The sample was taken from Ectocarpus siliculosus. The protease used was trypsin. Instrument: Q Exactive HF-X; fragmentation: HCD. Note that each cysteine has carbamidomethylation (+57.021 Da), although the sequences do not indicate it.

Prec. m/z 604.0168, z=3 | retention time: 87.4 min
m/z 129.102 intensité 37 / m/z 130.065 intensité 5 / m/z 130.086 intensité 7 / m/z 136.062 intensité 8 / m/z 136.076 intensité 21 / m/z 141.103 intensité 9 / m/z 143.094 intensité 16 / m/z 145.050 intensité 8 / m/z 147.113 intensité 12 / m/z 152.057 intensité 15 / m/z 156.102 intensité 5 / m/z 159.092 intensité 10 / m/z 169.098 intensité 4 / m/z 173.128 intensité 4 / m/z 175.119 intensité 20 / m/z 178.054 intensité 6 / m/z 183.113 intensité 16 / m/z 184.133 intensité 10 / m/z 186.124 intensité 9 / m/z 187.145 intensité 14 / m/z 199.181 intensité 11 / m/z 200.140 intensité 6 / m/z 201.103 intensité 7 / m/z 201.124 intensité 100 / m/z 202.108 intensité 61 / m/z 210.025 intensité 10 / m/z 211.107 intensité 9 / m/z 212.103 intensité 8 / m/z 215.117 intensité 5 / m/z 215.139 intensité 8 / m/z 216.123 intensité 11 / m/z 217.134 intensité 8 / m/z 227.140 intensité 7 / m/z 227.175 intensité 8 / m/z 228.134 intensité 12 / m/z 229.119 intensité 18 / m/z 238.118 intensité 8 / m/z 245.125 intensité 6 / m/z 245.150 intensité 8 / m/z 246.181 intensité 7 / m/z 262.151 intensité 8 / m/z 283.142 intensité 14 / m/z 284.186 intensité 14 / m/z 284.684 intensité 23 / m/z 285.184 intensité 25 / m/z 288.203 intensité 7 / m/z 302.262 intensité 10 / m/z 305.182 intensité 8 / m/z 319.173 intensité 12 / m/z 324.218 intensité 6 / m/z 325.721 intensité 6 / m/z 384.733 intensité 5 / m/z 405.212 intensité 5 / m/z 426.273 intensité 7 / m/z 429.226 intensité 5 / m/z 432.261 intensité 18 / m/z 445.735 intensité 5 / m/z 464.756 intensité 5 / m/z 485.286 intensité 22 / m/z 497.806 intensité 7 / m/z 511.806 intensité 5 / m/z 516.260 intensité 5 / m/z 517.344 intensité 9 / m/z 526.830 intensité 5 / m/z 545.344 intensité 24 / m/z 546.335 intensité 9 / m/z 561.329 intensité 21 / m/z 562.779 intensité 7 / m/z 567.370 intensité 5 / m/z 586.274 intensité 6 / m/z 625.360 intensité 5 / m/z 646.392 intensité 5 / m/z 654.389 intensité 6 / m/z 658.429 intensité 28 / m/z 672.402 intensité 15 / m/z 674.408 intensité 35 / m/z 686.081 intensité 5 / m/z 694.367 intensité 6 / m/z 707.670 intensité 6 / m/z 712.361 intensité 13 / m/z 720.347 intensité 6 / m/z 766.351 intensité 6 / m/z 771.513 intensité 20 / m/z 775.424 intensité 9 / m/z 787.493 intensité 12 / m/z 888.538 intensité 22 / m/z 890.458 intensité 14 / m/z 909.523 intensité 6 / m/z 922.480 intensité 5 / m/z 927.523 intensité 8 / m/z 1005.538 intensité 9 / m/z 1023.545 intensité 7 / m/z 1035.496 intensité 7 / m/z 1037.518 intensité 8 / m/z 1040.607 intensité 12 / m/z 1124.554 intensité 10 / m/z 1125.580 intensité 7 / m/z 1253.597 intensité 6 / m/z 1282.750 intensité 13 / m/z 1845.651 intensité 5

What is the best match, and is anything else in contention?
DINGKPSPLTILESVVK
Probability correct: 99%
Alternative assignments: none in contention

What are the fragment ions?
a2 201.124, y1-H2O 129.102, y6 674.408, y8 888.538, y5 561.329, b2 229.119, b7 712.361, y12 1282.750, y7 787.493, y1 147.113, b2-H2O 211.107, b10-H2O 1005.538, y2 246.181, b10 1023.545, y1-NH3 130.086, b12++ 625.360, b8++ 405.212, y3++ 173.128

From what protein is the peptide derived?
Uncharacterized protein (Esi_0022_0160, D8LIK4), residues 136 to 152.